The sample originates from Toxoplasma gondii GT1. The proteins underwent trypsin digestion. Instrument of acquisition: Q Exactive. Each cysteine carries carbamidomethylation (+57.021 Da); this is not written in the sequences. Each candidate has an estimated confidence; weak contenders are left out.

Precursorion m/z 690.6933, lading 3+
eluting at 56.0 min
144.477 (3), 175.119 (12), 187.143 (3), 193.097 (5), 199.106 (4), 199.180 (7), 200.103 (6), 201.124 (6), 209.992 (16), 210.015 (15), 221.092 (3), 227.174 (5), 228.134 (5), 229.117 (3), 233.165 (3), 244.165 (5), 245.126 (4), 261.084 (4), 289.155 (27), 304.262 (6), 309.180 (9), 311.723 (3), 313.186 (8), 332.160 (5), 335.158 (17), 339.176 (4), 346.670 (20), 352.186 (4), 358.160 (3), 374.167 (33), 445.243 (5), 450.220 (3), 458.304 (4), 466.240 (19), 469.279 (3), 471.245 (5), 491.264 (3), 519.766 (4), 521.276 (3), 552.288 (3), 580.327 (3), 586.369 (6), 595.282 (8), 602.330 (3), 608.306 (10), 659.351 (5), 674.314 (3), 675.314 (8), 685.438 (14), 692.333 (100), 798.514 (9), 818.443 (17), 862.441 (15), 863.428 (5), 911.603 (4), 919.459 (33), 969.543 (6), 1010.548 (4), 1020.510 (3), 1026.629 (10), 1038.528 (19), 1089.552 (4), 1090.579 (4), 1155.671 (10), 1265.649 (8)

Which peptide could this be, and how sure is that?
{"SPFIYPLYGLGGLPEGFSR": 0.99}

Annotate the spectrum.
y1 at 175.119 | internal YG-CO at 193.097 | internal YG at 221.092 | internal GLG at 228.134 | y2-NH3 at 245.126 | b3 at 332.160 | y6^2 at 346.670 | b4 at 445.243 | y4 at 466.240 | internal PFIY at 521.276 | y5 at 595.282 | b5 at 608.306 | y6-NH3 at 675.314 | y6 at 692.333 | b7 at 818.443 | y8 at 862.441 | y9 at 919.459 | b9-H2O at 1020.510 | b9 at 1038.528 | b12 at 1265.649
Probably co-isolated: LLEDLIVQGLLR/2 at m/z 691.42, with b2 at 227.174 | y4 at 458.304 | b4 at 471.245 | y5 at 586.369 | y6 at 685.438 | y7 at 798.514 | y8 at 911.603 | y9 at 1026.629 | y10 at 1155.671